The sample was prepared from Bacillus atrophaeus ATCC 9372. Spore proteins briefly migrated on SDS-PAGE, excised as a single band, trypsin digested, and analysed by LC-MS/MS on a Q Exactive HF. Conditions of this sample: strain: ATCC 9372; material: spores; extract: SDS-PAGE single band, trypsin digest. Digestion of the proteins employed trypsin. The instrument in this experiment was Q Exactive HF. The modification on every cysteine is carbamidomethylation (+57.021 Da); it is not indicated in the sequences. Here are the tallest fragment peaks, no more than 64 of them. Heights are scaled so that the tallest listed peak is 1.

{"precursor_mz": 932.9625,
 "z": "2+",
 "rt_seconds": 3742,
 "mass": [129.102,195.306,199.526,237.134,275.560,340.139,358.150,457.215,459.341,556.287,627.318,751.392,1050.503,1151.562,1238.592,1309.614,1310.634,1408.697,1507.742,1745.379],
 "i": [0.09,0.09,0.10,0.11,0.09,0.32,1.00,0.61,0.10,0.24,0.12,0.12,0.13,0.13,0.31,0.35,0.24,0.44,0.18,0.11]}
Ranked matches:
- GYHVVASTGNQAAADYLK - 90%
Mods: none | Formula: C82H125N23O27 | Calculated monoisotopic mass: 1863.9115 Da | Protein match: Oxidoreductase (BATR1942_02770, A0ABM5LUQ6) | Residues: 175-192 | Taxon: Bacillus atrophaeus | Order not fixed by the main ion series: G1-H3, G9-Q11, A12-K18
Fragment matches:
| m/z | ion |
|---|---|
| 129.10 | y1-H2O |
| 237.13 | int(HV) |
| 340.14 | b3-H2O |
| 358.15 | b3 |
| 457.22 | b4 |
| 556.29 | b5 |
| 627.32 | b6 |
| 751.39 | y7 |
| 1050.50 | y10 |
| 1151.56 | y11 |
| 1238.59 | y12 |
| 1309.61 | y13 |
| 1408.70 | y14 |
| 1507.74 | y15 |